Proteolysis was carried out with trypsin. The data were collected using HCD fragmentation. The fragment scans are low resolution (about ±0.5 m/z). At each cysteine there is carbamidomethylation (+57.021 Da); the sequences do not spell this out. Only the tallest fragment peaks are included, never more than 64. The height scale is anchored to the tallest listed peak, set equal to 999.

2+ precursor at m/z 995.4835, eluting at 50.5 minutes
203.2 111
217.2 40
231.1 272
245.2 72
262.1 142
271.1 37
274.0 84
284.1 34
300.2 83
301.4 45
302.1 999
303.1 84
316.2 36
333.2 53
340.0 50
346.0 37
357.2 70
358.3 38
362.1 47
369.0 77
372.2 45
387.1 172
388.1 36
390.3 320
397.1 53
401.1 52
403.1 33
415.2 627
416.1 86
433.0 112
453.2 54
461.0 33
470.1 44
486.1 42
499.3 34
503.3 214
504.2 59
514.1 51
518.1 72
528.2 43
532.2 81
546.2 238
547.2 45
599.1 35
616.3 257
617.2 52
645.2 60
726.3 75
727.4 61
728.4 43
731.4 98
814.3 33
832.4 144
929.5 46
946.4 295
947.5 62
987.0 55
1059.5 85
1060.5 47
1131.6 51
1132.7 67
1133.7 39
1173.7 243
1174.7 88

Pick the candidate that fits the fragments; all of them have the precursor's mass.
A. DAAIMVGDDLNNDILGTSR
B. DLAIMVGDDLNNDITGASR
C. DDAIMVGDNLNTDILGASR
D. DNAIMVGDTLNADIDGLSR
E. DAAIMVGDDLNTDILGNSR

C
Series b and y, matched ions: 1 for A, 6 for B, 15 for C, 5 for D and 3 for E.

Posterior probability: 0.99
Identified fragments: 262.1 is y(2), 333.2 is y(3), 390.3 is y(4), 503.3 is y(5), 616.3 is y(6), 731.4 is y(7), 832.4 is y(8), 946.4 is y(9), 1059.5 is y(10), 1173.7 is y(11), 231.1 is b(2), 302.1 is b(3), 415.2 is b(4), 546.2 is b(5), 245.2 is y(2)-NH3, 316.2 is y(3)-NH3, 372.2 is y(4)-H2O, 284.1 is b(3)-H2O, 397.1 is b(4)-H2O, 528.2 is b(5)-H2O, 203.2 is a(2), 274.0 is a(3), 387.1 is a(4), 518.1 is a(5), 416.1 is b(4)+i, 504.2 is y(5)+i, 547.2 is b(5)+i, 947.5 is y(9)+i, 1060.5 is y(10)+i, 1174.7 is y(11)+i